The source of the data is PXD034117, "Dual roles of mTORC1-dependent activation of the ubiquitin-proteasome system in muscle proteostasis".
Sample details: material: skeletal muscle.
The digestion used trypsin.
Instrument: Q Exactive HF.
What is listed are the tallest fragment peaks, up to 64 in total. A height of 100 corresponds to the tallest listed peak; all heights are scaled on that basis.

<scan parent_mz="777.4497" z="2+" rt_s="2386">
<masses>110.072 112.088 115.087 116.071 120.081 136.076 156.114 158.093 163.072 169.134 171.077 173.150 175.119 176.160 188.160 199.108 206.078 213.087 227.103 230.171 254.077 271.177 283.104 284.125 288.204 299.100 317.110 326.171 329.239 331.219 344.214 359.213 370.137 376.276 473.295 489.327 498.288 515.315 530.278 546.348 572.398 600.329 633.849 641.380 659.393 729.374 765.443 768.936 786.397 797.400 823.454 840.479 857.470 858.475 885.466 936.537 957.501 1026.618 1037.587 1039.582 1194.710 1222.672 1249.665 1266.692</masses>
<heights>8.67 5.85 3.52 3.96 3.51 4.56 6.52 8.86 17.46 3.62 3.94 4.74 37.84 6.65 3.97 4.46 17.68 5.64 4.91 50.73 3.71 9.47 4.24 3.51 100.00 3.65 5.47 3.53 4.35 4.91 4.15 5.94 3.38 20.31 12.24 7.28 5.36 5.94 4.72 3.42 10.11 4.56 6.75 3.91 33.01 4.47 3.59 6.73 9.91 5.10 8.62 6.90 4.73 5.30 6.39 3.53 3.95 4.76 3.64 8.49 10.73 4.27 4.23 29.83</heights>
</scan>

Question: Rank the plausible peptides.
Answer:
  [+229.1629]-ERPVELTPDLR (99%)

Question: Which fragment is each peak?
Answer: {"288.204": "y2+", "230.171": "cleaved tag", "175.119": "y1+", "1266.692": "b9+", "271.177": "y2-NH3+", "158.093": "y1-NH3+", "823.454": "b5-NH3+", "1039.582": "y9+", "840.479": "b5+", "633.849": "b9++", "768.936": "p-NH3++", "359.213": "b1+", "515.315": "b2+", "112.088": "imm R-NH3", "213.087": "int(PD)", "498.288": "b2-NH3+", "331.219": "a1+", "199.108": "int(TP)", "1249.665": "b9-NH3+", "1037.587": "b7-NH3+", "326.171": "int(PVE)", "936.537": "b6-NH3+"}

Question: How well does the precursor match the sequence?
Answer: Theory gives m/z 777.4461; the error is then +4.7 ppm.